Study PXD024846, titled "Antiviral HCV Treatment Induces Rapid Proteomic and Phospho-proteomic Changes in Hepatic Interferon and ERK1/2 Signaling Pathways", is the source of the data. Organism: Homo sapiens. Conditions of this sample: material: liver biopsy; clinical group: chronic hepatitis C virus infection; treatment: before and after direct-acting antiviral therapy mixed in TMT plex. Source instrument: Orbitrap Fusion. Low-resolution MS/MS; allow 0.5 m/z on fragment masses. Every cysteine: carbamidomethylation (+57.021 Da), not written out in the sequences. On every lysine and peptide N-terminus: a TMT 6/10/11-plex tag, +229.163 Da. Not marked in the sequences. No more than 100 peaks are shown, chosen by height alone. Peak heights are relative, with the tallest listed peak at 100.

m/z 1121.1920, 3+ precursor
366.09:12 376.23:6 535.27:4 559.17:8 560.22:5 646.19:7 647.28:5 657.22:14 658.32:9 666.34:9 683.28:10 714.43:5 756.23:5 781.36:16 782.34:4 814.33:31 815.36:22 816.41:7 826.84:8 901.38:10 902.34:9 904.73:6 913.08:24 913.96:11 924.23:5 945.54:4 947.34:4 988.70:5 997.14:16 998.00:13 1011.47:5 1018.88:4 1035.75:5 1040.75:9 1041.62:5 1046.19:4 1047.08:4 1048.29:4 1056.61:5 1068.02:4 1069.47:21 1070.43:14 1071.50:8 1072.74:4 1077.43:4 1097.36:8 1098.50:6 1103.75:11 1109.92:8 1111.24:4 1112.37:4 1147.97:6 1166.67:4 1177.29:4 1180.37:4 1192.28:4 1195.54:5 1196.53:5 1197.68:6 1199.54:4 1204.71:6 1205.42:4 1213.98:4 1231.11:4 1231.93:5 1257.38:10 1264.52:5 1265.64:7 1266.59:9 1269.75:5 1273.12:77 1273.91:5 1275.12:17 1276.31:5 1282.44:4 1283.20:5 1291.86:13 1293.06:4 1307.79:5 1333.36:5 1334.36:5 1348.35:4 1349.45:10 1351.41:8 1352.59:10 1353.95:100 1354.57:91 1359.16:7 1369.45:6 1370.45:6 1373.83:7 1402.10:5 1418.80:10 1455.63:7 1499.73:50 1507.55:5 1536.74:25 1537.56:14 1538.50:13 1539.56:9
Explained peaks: none made
Best match: unassigned
Precursor neutral mass: 3360.554 Da